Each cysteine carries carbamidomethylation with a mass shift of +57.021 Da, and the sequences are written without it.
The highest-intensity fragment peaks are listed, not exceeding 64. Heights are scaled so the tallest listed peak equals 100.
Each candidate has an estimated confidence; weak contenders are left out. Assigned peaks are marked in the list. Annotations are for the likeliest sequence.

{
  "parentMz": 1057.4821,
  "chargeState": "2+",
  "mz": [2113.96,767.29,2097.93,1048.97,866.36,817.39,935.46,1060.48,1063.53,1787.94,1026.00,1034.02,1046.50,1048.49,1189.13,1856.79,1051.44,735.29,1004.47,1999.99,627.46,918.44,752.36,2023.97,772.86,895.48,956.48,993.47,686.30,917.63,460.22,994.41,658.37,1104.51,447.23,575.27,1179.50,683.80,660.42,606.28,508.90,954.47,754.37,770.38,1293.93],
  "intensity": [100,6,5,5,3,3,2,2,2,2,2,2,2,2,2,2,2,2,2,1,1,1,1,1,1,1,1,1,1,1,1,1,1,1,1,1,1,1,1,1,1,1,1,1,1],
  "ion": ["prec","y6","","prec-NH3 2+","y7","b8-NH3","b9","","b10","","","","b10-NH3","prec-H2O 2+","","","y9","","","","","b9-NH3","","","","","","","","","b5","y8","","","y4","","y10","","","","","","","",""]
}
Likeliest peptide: GALM(+15.99)ANFLTQGQVCCNGTR, 0.90
PTMs: oxidation on M4; Molecular formula: C85H140N28O29S3; Monoisotopic mass: 2112.9503 Da; Precursor error: -0.3 ppm; Cleavages seen: 7 of 18; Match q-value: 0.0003

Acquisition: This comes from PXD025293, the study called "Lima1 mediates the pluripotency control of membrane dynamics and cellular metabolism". Biological source: Mus musculus. Conditions of this sample: treatment: proximity-dependent biotinylation of Lima1 interactors; extract: anti-biotin antibody enrichment of biotinylated peptides. The digest was prepared with trypsin. Spectra from timsTOF Pro. Charge deconvolution was applied to those fragments whose charge was readable.